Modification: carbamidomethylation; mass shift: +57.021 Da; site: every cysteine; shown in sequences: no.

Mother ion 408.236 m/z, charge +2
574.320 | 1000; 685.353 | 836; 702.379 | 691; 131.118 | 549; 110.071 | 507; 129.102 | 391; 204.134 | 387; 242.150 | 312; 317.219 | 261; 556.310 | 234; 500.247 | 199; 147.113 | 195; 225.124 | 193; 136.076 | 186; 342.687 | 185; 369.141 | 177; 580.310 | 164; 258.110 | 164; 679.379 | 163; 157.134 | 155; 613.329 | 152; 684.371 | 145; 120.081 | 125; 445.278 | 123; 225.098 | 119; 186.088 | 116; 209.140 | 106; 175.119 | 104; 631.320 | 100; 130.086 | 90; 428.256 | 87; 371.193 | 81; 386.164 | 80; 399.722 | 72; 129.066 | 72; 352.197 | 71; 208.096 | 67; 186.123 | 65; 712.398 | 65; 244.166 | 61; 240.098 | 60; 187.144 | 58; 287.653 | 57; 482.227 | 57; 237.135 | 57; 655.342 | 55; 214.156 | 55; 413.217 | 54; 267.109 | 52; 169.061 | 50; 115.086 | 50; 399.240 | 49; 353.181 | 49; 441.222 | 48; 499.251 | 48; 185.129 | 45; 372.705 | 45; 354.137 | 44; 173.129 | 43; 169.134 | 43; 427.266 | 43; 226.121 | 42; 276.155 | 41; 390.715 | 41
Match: LQEQLGK
Posterior probability: 99%
Calculated mass: 814.4549 Da
Share of listed intensity explained: 59%
Backbone bonds with an ion: 6 of 6
Taxon: Mus musculus
Precursor neutral mass: 814.457 Da
Fragment annotation: y1 147.113 | y2 204.134 | y3 317.219 | y4 445.278 | y5 574.320 | y6 702.379 | b2 242.150 | b3 371.193 | b4 499.251 | y1-H2O 129.102 | y1-NH3 130.086 | y2-H2O 186.123 | y4-H2O 427.266 | y4-NH3 428.256 | y5-H2O 556.310 | y6-H2O 684.371 | y6-NH3 685.353 | y6-H2O²⁺ 342.687 | b2-NH3 225.124 | b3-H2O 353.181 | b4-NH3 482.227 | a2 214.156 | parent-NH3²⁺ 399.722 | internal QE-H2O 240.098 | internal QE 258.110 | internal QEQ 386.164

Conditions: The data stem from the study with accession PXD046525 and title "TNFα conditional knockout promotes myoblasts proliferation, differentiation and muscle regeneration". This one is from Mus musculus. The sample: material: primary myoblasts; genotype: floxed control (Tnf flox); time: 2 days differentiation; extract: nuclear protein fraction. The proteins had been digested by trypsin. Mass spectrometer Orbitrap Exploris 480, fragmentation HCD.